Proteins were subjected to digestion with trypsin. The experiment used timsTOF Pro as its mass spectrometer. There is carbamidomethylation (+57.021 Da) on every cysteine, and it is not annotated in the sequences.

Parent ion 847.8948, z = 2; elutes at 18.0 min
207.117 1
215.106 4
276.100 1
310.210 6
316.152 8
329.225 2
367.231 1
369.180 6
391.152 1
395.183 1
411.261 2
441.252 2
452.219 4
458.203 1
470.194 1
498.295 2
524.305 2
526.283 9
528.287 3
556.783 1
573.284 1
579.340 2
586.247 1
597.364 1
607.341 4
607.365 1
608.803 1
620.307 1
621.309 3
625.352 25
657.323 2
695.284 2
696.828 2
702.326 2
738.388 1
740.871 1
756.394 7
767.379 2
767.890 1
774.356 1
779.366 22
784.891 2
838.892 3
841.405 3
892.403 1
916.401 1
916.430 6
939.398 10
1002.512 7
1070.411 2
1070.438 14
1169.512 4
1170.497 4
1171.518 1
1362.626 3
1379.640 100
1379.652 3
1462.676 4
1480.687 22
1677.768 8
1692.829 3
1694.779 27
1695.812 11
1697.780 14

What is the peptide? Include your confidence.
1. DVTPLVMCPTEYNR [0.99]

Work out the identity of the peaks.
- y11, 1379.640
- precursor, 1694.779
- b6, 625.352
- y12, 1480.687
- y6, 779.366
- y8, 1070.438
- y7, 939.398
- b5, 526.283
- b3, 316.152
- b7, 756.394
- int PLV, 310.210
- b8, 916.430
- y9, 1169.512
- y3, 452.219
- b6-H2O, 607.341
- b2, 215.106
- y12-H2O, 1462.676
- precursor-H2O²⁺, 838.892
- y11-NH3, 1362.626
- int VTPL, 411.261
- int PLVM, 441.252
- b7-H2O, 738.388

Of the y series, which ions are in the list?
y3, y6, y7, y8, y9, y11 and y12.